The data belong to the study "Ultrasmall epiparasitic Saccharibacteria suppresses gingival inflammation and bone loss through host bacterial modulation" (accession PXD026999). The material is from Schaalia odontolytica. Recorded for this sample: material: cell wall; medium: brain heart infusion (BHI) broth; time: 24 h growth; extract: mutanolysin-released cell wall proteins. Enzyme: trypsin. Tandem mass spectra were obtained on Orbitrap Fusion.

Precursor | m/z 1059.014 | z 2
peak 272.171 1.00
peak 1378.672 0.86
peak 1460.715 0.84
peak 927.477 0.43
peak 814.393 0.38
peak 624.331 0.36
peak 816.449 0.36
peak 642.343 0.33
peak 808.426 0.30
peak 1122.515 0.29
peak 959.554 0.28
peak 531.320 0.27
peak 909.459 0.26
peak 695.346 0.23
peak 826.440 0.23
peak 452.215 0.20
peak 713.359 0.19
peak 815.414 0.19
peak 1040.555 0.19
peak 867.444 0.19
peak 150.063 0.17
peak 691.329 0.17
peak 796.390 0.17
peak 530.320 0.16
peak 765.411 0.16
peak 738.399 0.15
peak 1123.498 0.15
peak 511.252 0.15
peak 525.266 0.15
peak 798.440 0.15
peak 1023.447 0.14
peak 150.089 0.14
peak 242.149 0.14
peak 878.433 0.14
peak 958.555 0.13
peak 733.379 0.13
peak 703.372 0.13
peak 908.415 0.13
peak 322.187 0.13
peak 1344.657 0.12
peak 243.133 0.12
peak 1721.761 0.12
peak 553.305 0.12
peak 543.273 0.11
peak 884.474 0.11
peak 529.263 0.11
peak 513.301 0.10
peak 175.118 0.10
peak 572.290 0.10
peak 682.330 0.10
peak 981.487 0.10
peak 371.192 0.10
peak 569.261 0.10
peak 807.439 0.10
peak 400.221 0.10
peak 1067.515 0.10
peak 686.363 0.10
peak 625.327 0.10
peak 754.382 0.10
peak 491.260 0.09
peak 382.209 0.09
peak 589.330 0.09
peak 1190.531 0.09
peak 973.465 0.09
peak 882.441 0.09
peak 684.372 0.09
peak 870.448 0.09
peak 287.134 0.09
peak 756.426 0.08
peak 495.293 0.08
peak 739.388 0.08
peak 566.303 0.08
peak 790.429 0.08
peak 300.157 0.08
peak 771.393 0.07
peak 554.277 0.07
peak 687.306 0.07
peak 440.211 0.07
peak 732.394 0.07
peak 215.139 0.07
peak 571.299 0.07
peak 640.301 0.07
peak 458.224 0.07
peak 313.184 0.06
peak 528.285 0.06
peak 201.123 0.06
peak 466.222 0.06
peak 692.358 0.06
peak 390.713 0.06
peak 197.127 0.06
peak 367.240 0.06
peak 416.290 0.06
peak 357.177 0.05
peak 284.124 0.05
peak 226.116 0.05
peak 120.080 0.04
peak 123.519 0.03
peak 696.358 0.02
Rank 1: AAVAETNPQIVDTSEGFDPR
Assignment confidence: firm, 99%
Molecular formula: C90H141N25O34; Explained intensity: 24%; Backbone bonds with an ion: 11 of 19; Order not fixed by the main ion series: A1-V3, E5-T6, T13-D18
Annotation:
| m/z | ion |
|---|---|
| 120.080 | imm. F |
| 175.118 | y1+ |
| 242.149 | b3+ |
| 272.171 | y2+ |
| 300.157 | internal-VAE |
| 313.184 | b4+ |
| 371.192 | internal-AVAE |
| 525.266 | b6-H2O+ |
| 543.273 | b6+ |
| 640.301 | b7-NH3+ |
| 682.330 | y12++ |
| 754.382 | b8+ |
| 882.441 | b9+ |
| 908.415 | y8+ |
| 1023.447 | y9+ |
| 1122.515 | y10+ |
| 1460.715 | y13+ |